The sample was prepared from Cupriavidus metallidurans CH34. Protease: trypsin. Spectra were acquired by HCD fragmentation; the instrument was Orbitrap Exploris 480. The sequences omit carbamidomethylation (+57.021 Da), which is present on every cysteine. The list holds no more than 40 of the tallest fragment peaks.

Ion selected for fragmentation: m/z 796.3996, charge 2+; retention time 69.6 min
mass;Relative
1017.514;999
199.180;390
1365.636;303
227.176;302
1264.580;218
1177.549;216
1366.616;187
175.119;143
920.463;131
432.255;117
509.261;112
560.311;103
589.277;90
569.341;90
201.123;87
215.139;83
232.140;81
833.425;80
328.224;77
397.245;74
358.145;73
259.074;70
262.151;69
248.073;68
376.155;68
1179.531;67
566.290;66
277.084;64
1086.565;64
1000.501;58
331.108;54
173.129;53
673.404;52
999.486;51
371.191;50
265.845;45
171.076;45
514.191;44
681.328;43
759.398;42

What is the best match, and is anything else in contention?
ILTSCPSCLQGLSR [0.99]

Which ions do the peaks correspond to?
175.119: y1
262.151: y2
432.255: y4
560.311: y5
673.404: y6
833.425: y7
920.463: y8
1017.514: y9
509.261: y9²⁺
1177.549: y10
589.277: y10²⁺
1264.580: y11
1365.636: y12
227.176: b2
328.224: b3
1000.501: y9-NH3
397.245: b4-H2O
199.180: a2
173.129: internal-LS-CO
201.123: internal-LS
215.139: internal-LT

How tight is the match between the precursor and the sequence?
Calc. m/z 796.4002, error -0.7 ppm.

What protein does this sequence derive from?
Fe-S oxidoreductase FAD/FMN-containing dehydrogenase oxidoreductase protein (Rmet_0367, Q1LRH3), residues 1268 to 1281.